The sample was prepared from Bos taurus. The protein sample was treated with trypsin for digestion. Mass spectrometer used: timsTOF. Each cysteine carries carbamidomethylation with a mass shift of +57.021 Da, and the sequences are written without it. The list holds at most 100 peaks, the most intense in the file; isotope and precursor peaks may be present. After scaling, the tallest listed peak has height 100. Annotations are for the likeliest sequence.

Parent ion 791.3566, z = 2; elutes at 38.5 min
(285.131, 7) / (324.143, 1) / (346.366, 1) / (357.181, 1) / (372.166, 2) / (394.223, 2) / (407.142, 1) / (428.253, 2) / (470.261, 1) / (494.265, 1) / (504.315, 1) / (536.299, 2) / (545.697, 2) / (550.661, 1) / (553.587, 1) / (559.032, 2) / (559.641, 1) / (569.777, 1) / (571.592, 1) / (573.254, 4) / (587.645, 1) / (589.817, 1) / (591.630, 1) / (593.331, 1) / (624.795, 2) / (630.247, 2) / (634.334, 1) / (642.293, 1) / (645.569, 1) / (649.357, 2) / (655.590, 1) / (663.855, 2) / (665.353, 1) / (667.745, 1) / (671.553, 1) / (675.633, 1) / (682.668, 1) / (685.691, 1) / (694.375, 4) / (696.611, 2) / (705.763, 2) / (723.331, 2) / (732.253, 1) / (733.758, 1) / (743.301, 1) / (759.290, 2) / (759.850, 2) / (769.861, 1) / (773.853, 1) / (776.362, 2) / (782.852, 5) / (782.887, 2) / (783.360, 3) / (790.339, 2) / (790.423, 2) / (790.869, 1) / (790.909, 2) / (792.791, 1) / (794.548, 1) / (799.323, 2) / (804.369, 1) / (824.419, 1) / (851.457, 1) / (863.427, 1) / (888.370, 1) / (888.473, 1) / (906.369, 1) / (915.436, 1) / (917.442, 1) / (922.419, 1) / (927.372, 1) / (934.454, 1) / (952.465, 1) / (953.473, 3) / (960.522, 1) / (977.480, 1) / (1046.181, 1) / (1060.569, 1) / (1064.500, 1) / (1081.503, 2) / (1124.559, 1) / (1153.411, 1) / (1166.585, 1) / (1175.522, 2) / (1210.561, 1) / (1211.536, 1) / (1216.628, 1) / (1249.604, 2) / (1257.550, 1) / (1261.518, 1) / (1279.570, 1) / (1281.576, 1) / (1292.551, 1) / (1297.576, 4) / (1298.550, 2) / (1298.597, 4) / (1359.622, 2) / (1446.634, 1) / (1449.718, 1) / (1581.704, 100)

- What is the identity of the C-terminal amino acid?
  Arginine (R).

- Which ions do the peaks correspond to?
  285.131 → b2
372.166 → b3
494.265 → y4
593.331 → y5
630.247 → b5
694.375 → y6
759.290 → b6
782.852 → precursor-NH3 2+
783.360 → precursor-NH3 2+ M+1
934.454 → y8-H2O
952.465 → y8
1081.503 → y9
1210.561 → y10
1279.570 → y11-H2O
1297.576 → y11
1581.704 → precursor

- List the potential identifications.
  HFSEEEETVTAFR 0.99

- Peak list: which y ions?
  y4, y5, y6, y8, y9, y10 and y11.